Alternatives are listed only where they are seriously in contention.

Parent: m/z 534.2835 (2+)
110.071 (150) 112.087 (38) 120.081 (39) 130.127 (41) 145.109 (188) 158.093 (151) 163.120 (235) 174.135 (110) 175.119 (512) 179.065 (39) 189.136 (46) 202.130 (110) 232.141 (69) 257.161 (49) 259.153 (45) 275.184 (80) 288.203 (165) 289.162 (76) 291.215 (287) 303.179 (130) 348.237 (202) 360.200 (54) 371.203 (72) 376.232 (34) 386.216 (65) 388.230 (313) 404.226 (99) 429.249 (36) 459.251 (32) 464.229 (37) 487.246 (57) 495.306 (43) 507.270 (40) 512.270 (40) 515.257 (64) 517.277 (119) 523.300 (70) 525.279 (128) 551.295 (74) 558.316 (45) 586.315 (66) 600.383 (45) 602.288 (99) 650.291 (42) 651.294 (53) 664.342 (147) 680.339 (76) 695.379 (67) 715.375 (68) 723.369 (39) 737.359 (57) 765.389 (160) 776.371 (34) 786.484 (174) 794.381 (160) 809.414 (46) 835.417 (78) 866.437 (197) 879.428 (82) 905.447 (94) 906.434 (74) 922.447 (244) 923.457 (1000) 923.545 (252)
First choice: (itraq4)-GTTFEGGVR (high, 99%)
Modified residues: an iTRAQ 4-plex tag on the N-terminus
Theoretical neutral mass: 1066.5529 Da
Explained intensity: 43%
Bonds covered: 8 of 8
Organism: Mus musculus
Precursor neutral mass: 1066.552 Da
Order taken from the database: none
Ions assigned: [(112.087, "imm. R-17"), (120.081, "imm. F"), (145.109, "cleaved tag"), (158.093, "y1-17"), (174.135, "a1"), (175.119, "y1"), (202.130, "b1"), (257.161, "y2-17"), (275.184, "a2"), (303.179, "b2"), (371.203, "y4-17"), (376.232, "a3"), (386.216, "b3-18"), (388.230, "y4"), (404.226, "b3"), (517.277, "y5"), (523.300, "a4"), (525.279, "p-18^2"), (551.295, "b4"), (664.342, "y6"), (680.339, "b5"), (737.359, "b6"), (765.389, "y7"), (776.371, "b7-18"), (794.381, "b7"), (866.437, "y8")]

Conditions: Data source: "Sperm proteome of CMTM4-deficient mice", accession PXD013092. Taxonomy: Mus musculus. Sample conditions: material: sperm; itraq mix: Cmtm4 knockout and wild type. The peptides come from proteins digested with trypsin. Which instrument? Q Exactive.